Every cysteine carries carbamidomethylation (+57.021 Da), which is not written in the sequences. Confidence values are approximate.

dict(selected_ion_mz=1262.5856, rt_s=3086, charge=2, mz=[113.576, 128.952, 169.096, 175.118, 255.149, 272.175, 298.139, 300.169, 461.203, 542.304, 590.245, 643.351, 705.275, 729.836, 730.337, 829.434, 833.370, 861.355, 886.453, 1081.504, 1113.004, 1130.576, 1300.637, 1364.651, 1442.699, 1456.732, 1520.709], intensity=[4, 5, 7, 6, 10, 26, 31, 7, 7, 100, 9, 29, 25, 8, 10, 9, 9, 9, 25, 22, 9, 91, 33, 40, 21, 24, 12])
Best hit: WLPAEYEDGVSM(+15.99)PFGWTPGVNR
Confidence in the match: 90%
Calculated mass: 2523.1529 Da
Precursor mass error: +1.5 ppm
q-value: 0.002
Neutral mass: 2523.157 Da
Residues whose order the peaks leave open: W1-L2, P3-D8, G9-V10, S11-M12, P13-F14, P18-N21
Identified fragments:
- 169.096: PA internal
- 175.118: y1
- 272.175: a2
- 298.139: PAE internal
- 300.169: b2
- 461.203: PAEY internal
- 542.304: y5
- 590.245: PAEYE internal
- 643.351: y6
- 705.275: PAEYED internal
- 829.434: y7
- 886.453: y8
- 1113.004: y20++
- 1130.576: y10
- 1300.637: y12-CH4SO
- 1364.651: y12
- 1456.732: y14-CH4SO
- 1520.709: y14

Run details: The protease here was trypsin. MS instrument: Orbitrap Fusion Lumos | fragmentation: HCD.